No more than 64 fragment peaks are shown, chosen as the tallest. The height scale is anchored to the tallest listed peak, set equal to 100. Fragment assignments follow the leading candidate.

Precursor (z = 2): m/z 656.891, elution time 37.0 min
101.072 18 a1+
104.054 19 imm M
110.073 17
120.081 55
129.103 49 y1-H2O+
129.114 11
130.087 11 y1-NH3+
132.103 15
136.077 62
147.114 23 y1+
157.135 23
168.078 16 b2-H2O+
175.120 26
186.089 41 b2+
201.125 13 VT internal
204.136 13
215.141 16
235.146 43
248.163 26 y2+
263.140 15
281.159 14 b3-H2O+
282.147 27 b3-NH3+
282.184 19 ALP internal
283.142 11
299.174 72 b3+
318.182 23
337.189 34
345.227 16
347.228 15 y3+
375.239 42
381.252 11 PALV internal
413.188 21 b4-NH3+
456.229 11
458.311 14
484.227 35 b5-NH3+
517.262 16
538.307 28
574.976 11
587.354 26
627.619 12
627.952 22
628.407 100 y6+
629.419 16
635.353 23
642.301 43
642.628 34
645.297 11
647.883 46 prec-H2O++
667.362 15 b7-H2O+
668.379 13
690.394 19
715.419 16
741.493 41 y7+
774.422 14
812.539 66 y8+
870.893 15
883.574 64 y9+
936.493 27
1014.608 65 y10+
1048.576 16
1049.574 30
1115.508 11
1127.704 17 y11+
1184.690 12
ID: QGLMAALPALVTK
Estimated confidence: firm
Other contenders: none in contention
Elemental formula: C59H105N15O16S
Intensity explained: 50%
Backbone bonds with an ion: 9 of 12
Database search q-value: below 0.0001
Observed mass: 1311.767 Da
Order taken from the database: Q1-G2, P8-L10

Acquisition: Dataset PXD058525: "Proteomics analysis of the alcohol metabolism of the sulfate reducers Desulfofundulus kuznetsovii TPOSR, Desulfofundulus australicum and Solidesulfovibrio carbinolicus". Recorded for this sample: material: cells; genotype: wild type; treatment: electron donor: methanol; dose: 20 mM; medium: sulfate basal medium with cobalt and vitamin B12; time: mid-exponential phase. Proteolysis was carried out with trypsin. Acquisition: HCD on Orbitrap Exploris 480.